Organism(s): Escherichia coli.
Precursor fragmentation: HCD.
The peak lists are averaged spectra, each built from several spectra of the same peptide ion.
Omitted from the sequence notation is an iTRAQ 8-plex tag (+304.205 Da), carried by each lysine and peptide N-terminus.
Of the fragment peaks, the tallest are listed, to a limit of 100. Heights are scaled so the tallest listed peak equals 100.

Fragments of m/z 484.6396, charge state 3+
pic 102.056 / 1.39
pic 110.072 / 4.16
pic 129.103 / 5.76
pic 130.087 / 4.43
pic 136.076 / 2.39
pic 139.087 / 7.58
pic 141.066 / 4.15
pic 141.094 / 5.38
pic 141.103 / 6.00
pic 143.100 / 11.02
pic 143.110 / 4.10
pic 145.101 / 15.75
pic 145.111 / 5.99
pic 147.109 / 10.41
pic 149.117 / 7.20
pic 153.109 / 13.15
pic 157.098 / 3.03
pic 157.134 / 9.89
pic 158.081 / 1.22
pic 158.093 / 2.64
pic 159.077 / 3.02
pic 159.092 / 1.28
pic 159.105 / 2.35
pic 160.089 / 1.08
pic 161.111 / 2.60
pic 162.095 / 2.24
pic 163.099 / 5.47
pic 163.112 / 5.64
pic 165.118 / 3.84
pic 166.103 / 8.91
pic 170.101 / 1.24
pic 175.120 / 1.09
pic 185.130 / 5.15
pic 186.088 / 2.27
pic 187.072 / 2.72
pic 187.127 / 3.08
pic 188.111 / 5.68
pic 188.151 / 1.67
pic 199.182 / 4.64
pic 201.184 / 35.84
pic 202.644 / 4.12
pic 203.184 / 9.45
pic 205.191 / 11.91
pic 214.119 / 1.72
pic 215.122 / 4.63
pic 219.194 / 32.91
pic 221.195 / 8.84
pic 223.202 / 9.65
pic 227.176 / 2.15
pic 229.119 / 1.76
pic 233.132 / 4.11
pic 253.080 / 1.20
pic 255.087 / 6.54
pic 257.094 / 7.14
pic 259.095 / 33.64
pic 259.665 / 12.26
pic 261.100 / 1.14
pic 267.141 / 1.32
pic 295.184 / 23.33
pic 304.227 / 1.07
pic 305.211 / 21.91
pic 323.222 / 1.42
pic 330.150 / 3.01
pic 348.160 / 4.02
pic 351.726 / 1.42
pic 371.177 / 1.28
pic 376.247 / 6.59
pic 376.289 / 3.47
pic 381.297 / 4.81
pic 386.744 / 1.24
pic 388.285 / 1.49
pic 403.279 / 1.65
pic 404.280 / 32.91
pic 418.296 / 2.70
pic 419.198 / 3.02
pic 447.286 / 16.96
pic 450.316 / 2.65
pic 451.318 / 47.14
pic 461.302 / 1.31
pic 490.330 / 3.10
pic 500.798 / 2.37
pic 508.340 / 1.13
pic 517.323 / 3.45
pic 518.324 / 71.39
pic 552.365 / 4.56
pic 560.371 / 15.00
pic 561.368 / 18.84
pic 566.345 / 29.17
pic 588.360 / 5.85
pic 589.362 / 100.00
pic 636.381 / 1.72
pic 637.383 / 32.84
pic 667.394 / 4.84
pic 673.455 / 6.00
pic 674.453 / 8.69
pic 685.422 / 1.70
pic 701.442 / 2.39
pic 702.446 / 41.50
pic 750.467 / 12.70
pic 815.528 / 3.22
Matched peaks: 451.318: y1, 566.345: y2, 637.383: y3, 750.467: y4, 404.280: b1, 518.324: b2, 589.362: b3, 702.446: b4, 815.528: b5, 685.422: b4-NH3, 376.289: a1, 490.330: a2, 561.368: a3, 674.453: a4, 157.134: AL-CO internal, 158.093: NA-CO internal, 159.077: AD-CO internal, 185.130: AL internal, 186.088: NA internal, 187.072: AD internal, 199.182: LL-CO internal, 227.176: LL internal, 305.211: intact tag
Putative peptide: VNALLADK
Estimated confidence: high
Mods: only the fixed ones | Chemical formula: C51[13C]14H114N16[15N]2O18 | Calculated monoisotopic mass: 1450.8969 Da | Share of listed intensity explained: 49% | Bond coverage: 7 of 7 | Stretches of unproven order: none